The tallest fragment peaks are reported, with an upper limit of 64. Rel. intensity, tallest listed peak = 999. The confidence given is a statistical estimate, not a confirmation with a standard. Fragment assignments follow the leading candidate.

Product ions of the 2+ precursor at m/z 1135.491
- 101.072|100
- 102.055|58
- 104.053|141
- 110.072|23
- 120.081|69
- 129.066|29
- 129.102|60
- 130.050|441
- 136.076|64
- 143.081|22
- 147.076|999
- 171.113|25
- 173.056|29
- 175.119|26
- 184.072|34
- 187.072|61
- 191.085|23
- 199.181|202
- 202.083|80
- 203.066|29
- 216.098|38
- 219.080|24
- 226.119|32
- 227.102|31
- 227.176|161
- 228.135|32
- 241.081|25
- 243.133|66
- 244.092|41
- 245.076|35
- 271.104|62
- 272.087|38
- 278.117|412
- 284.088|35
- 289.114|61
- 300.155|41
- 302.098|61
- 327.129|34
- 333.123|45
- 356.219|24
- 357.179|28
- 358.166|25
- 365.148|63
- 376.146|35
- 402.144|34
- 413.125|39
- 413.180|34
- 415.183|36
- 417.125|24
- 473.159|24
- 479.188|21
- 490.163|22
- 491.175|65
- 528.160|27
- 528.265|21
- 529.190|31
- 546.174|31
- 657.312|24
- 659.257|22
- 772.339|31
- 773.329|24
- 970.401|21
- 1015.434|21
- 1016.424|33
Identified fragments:
147.076: y(1) +Q
278.117: y(2) +M
365.148: y(3) +S
479.188: y(4) +N
227.176: b(2) +LL
356.219: b(3) +E
528.265: b(5) +DG
657.312: b(6) +E
772.339: b(7) +D
129.066: y(1)-H2O
130.050: y(1)-NH3
1015.434: b(9)-H2O
1016.424: b(9)-NH3
199.181: a(2)
171.113: LG internal
173.056: DG internal
184.072: SN-H2O internal
187.072: GE internal
191.085: SM-CO internal
202.083: SN internal
203.066: DS internal
219.080: SM internal
228.135: NL internal
243.133: LE internal
244.092: GDA internal
245.076: ED internal
271.104: SSN-H2O internal
284.088: EDG-H2O internal
289.114: SSN internal
300.155: DAL internal
302.098: EDG internal
333.123: NSM internal
357.179: LGDA internal
376.146: SSNS internal
415.183: LEDG internal
417.125: DGED internal
101.072: imm(Q)
102.055: imm(E)
104.053: imm(M)
120.081: imm(F)
Match: LLEDGEDFNLGDALDSSNSMQ 90%
Chemical formula: C93H144N24O40S; Cleavages seen: 9 of 20; Cleavage: one end was not made by the enzyme; Stretches of unproven order: D4-G5, F8-S17

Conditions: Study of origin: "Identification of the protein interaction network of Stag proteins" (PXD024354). The sample material stems from Homo sapiens. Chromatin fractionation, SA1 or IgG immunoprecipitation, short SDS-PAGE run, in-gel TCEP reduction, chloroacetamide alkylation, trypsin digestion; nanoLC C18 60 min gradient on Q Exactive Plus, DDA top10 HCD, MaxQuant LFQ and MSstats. Sample details: strain: HCT116 RAD21-mAID-mClover OsTIR1; material: chromatin-bound protein immunoprecipitate. Proteolysis: trypsin. Fragment m/z values are singly charged equivalents where a charge could be assigned, and as recorded otherwise.